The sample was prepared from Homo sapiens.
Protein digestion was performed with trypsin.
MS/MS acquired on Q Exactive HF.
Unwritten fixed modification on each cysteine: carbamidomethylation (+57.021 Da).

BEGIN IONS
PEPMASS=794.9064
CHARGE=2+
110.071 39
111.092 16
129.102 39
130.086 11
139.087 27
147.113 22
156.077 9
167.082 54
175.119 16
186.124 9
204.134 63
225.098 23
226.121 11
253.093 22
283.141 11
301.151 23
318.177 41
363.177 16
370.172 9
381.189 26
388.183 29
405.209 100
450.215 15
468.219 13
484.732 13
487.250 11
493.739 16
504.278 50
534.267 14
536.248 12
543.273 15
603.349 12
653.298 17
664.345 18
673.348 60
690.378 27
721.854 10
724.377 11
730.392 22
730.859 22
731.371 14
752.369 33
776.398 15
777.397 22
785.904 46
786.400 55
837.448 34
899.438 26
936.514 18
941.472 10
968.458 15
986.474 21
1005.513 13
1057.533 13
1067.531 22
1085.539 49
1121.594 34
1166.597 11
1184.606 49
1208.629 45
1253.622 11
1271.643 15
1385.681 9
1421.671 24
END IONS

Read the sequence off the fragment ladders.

The precursor m/z of 794.9064 at charge 2+ translates to a neutral mass of 1587.798 Da.

From the C-terminus, the y series, with water plus one proton (19.018) as its origin:
y1 147.113: +128.095 = K
y2 204.134: +57.021 = G
y3 318.177: +114.043 = N
y4 405.209: +87.032 = S
y5 504.278: +99.069 = V
y6 603.349: +99.071 = V
y7 690.378: +87.029 = S
y8 837.448: +147.070 = F
y9 936.514: +99.066 = V
y11 1121.594: +185.080 = maybe A + N, or G + Q; order not shown
y12 1208.629: +87.035 = S
Whole peptide (MH+) minus the last y ion: 380.18 = an open gap

From the N-terminus, the b series, with one proton (1.007) as its origin:
b? 381.189: +380.182 = an open gap
b? 468.219: +87.030 = S
b? 653.298: +185.079 = maybe A + N, or G + Q; order not shown
b? 752.369: +99.071 = V
b? 899.438: +147.069 = F
b? 986.474: +87.036 = S
b? 1085.539: +99.065 = V
b? 1184.606: +99.067 = V
b? 1271.643: +87.037 = S
b? 1385.681: +114.038 = N
Gap from the last b ion to MH+ - H2O: 185.11 = maybe G + K; order not shown

Combined: [380.182 Da]S[185.079 Da]VFSVVSNGK. These steps give only the mass of each gap.

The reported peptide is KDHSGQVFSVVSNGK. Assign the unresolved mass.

380.182 Da is KDH, whose residues add up to 380.181.
185.079 Da is GQ, whose residues add up to 185.080.
Total: 1587.801 Da calculated, 1587.798 Da from the precursor.

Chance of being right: 0.99
Peak identities:
- y4, 405.209
- y2, 204.134
- y13++, 673.348
- prec-NH3++, 786.400
- y5, 504.278
- b11, 1184.606
- b10, 1085.539
- prec-H2O++, 785.904
- y12, 1208.629
- y3, 318.177
- immonium H, 110.071
- y1-H2O, 129.102
- y8, 837.448
- y11, 1121.594
- b7, 752.369
- y4-NH3, 388.183
- y7, 690.378
- b8, 899.438
- b3, 381.189
- y3-NH3, 301.151
- internal HS, 225.098
- b10-H2O, 1067.531
- internal DH, 253.093
- y1, 147.113
- y14++, 730.859
- b9, 986.474
- y9, 936.514
- y13-H2O++, 664.345
- b6, 653.298
- b3-H2O, 363.177
- b9++, 493.739
- b12, 1271.643
- b9-H2O, 968.458
- b10++, 543.273
- b10-H2O++, 534.267
- b4, 468.219
- b9-H2O++, 484.732
- y6, 603.349
- b2-H2O, 226.121
- b12-H2O, 1253.622
- b11-H2O, 1166.597
- y5-NH3, 487.250
- y1-NH3, 130.086
- a7, 724.377
- b14++, 721.854
- b13, 1385.681
- y2-H2O, 186.124